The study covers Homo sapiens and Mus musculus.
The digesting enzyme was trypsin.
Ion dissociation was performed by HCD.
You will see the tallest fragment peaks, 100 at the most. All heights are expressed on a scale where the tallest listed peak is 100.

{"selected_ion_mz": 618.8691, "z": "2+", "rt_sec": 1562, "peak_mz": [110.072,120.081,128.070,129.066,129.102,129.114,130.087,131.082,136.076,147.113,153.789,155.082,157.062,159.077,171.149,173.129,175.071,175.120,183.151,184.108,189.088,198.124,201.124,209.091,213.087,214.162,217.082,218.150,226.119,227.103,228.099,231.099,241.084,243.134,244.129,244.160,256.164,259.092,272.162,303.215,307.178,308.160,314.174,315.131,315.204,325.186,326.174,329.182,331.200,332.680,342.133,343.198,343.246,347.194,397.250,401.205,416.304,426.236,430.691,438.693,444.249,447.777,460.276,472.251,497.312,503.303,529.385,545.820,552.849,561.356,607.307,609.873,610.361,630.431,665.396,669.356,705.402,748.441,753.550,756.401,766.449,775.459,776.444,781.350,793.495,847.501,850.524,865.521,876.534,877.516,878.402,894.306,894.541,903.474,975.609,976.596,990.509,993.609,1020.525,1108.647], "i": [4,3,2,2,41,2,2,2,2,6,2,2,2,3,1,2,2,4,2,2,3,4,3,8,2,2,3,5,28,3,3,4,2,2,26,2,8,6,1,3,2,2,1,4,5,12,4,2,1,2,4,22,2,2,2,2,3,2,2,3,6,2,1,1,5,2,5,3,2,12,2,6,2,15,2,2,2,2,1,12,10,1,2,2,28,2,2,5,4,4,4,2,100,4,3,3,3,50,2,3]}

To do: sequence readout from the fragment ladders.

Since the precursor at m/z 618.8691 has charge 2+, its neutral mass is 1235.724 Da.

Start at 19.018 (water plus a proton) and follow the y series from the C-terminus:
y1 147.113: +128.095 = K
y2 303.215: +156.102 = R
y3 416.304: +113.089 = L/I
y4 529.385: +113.081 = L/I
y5 630.431: +101.046 = T
y6 793.495: +163.064 = Y
y7 894.541: +101.046 = T
y8 993.609: +99.068 = V
MH+ - last y ion: 243.12 = maybe D + K, or R + S; order not shown

The b-ion series, read from the N-terminus, with a start of 1.007 (one proton):
b2 244.129: +243.122 = maybe D + K, or R + S; order not shown
b3 343.198: +99.069 = V
b4 444.249: +101.051 = T
b5 607.307: +163.058 = Y

Result: (243.122 Da)VTYTLLRK, incomplete where a mass is shown. L stands for leucine or isoleucine, which have the same mass.

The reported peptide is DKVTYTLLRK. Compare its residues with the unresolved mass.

243.122 Da is DK, whose residues add up to 243.122.
Its calculated mass is 1235.724 Da, and the precursor gives 1235.724.

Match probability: 0.99
Fragment annotation:
- y1-H2O, 129.102
- Imm-R, 129.114
- y1-NH3, 130.087
- Imm-Y, 136.076
- y1, 147.113
- int. VT-CO, 173.129
- int. VT, 201.124
- b2-H2O, 226.119
- b2-NH3, 227.103
- b2, 244.129
- y2, 303.215
- a3, 315.204
- b3-H2O, 325.186
- b3-NH3, 326.174
- b3, 343.198
- y6^2+, 397.250
- y3, 416.304
- b4-H2O, 426.236
- b4, 444.249
- y7^2+, 447.777
- y8^2+, 497.312
- y4, 529.385
- b9^2+, 545.820
- y9-NH3^2+, 552.849
- y9^2+, 561.356
- b5, 607.307
- parent-H2O^2+, 609.873
- parent-NH3^2+, 610.361
- y5, 630.431
- y6, 793.495
- y7-H2O, 876.534
- y7-NH3, 877.516
- y7, 894.541
- y8-H2O, 975.609
- y8-NH3, 976.596
- y8, 993.609